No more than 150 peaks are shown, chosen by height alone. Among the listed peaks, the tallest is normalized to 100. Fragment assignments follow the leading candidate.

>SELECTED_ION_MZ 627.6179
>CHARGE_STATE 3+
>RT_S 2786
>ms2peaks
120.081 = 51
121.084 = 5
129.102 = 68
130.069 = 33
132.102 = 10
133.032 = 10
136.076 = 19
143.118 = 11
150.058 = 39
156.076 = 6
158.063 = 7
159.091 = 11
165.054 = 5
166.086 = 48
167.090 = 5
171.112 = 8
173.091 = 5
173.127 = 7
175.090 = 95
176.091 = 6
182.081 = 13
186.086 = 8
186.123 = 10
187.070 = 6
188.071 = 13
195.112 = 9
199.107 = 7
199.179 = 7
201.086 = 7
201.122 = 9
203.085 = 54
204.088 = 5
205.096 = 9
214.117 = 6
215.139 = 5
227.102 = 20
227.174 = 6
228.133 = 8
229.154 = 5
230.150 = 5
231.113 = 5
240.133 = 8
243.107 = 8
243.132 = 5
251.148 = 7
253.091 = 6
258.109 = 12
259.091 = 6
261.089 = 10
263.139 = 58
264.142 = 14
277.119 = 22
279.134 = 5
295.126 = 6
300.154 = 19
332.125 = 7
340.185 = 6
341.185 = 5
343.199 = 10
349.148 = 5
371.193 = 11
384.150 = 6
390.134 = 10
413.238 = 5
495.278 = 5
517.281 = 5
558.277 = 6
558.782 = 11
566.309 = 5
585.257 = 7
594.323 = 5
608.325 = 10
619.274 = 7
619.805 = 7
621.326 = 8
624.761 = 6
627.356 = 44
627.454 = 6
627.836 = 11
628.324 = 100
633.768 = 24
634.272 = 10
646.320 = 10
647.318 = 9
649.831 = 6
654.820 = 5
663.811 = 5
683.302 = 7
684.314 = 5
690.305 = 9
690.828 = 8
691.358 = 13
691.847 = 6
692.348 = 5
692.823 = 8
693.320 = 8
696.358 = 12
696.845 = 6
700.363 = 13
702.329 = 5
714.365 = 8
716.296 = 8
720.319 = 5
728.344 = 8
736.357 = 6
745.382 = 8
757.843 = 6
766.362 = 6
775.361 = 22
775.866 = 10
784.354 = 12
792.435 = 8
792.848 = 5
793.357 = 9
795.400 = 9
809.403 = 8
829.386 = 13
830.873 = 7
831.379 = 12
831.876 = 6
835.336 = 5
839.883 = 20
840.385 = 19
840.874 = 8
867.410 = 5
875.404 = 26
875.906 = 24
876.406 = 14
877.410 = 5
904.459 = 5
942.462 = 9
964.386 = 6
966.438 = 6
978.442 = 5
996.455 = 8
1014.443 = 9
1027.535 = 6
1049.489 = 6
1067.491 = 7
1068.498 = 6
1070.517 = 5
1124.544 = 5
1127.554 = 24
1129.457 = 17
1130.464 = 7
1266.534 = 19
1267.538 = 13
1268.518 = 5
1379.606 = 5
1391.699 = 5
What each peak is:
m/z 166.09: y1 +F
m/z 295.13: y2 +E
m/z 683.30: y5 +KME
m/z 784.35: y6 +T
m/z 1014.44: y8 +TE
m/z 1129.46: y9 +D
m/z 1266.53: y10 +H
m/z 633.77: y10 2+
m/z 1379.61: y11 +I
m/z 690.31: y11 2+
m/z 775.36: y13 2+ +GI
m/z 839.88: y14 2+ +E
m/z 875.40: y15 2+ +A
m/z 203.09: b2 +MA
m/z 332.13: b3 +E
m/z 867.41: b8
m/z 663.81: b12 2+
m/z 277.12: y2-H2O
m/z 624.76: y10-H2O 2+
m/z 766.36: y13-H2O 2+
m/z 830.87: y14-H2O 2+
m/z 831.38: y14-NH3 2+
m/z 654.82: b12-H2O 2+
m/z 175.09: a2
m/z 258.11: int. AEG
m/z 300.15: int. EGI
m/z 371.19: int. AEGI
m/z 390.13: int. MEE
m/z 413.24: int. EGII
m/z 120.08: immonium F
m/z 121.08: immonium F isotope
m/z 167.09: y1 isotope
m/z 176.09: a2 isotope
m/z 204.09: b2 isotope
m/z 634.27: y10 2+ isotope
m/z 775.87: y13 2+ isotope
m/z 831.88: y14-NH3 2+ isotope
m/z 840.39: y14 2+ isotope
m/z 875.91: y15 2+ isotope
m/z 876.41: y15 2+ 2nd isotope
m/z 1130.46: y9 isotope
m/z 1267.54: y10 isotope
Top hit: MAEGIIHDTETKMEEF 99%
Modifications: none
Formula: C80H125N19O29S2
Explained intensity: 38%
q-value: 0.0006
Protein match: Stress-70 protein, mitochondrial (HSPA9, P38646)
Protein positions: 584-599
Neutral mass: 1879.832 Da
Cleavage: one end was not made by the enzyme
Order not shown by the fragments: G4-I5, T9-E10, M13-E14

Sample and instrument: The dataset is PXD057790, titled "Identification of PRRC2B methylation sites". Material from Homo sapiens was analysed. Enzyme used for proteolysis: chymotrypsin. Setup: Q Exactive, HCD.